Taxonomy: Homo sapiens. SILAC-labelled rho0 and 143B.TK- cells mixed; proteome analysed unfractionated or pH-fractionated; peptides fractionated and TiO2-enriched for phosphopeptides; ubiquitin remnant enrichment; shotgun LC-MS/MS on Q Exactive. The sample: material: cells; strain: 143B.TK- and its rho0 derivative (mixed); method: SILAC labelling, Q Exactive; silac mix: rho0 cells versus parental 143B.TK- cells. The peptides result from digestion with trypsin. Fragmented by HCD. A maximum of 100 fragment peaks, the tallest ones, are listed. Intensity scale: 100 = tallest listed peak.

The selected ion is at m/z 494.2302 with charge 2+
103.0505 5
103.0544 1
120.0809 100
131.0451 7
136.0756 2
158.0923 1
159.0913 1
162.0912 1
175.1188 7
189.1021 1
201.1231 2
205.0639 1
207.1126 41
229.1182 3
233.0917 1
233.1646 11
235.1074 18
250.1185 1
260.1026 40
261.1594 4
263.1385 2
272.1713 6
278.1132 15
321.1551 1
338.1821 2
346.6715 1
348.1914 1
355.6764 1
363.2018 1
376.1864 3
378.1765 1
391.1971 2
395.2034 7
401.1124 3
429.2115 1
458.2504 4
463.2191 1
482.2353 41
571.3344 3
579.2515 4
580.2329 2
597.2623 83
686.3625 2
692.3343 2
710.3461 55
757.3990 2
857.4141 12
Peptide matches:
- (carb)-SFLDSGYR: 99%
Modifications: carbamylation on the N-terminus | Formula: C43H62N12O15 | Calculated mass: 986.4458 Da | Backbone bonds with an ion: 7 of 7 | Protein: Vinculin (VCL, P18206) | Protein positions: 816-823
Peak annotations: [(103.0505, "a1"), (120.0809, "imm F"), (131.0451, "b1"), (136.0756, "imm Y"), (158.0923, "y1-NH3"), (175.1188, "y1"), (201.1231, "internal LD-CO"), (229.1182, "internal LD"), (233.1646, "internal FL-CO"), (250.1185, "a2"), (260.1026, "b2-H2O"), (261.1594, "internal FL"), (278.1132, "b2"), (321.1551, "y2-NH3"), (338.1821, "y2"), (346.6715, "y6-H2O++"), (355.6764, "y6++"), (363.2018, "a3"), (376.1864, "internal FLD"), (378.1765, "y3-NH3"), (391.1971, "b3"), (395.2034, "y3"), (429.2115, "y7++"), (463.2191, "internal FLDS"), (482.2353, "y4"), (579.2515, "y5-H2O"), (580.2329, "y5-NH3"), (597.2623, "y5"), (692.3343, "y6-H2O"), (710.3461, "y6"), (857.4141, "y7")]